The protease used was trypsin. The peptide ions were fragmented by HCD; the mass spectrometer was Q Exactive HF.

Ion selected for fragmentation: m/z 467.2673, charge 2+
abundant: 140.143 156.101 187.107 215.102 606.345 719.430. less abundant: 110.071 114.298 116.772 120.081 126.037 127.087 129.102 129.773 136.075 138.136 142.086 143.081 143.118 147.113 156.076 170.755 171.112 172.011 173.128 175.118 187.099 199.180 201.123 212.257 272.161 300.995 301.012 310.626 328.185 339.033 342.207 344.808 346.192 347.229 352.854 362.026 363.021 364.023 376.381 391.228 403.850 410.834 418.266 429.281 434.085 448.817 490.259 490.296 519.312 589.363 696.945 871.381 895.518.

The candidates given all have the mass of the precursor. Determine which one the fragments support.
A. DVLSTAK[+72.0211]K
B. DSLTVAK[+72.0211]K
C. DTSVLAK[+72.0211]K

Candidate A. The counts of b and y ions that match are 8 for A, 3 for B and 3 for C.

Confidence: 90%
Annotation: 129.102: y1-H2O+, 147.113: y1+, 173.128: internal-LS-CO, 187.107: a2+, 201.123: internal-LS, 215.102: b2+, 272.161: internal-AK[+72.0211], 328.185: b3+, 347.229: y2+, 418.266: y3+, 519.312: y4+, 606.345: y5+, 719.430: y6+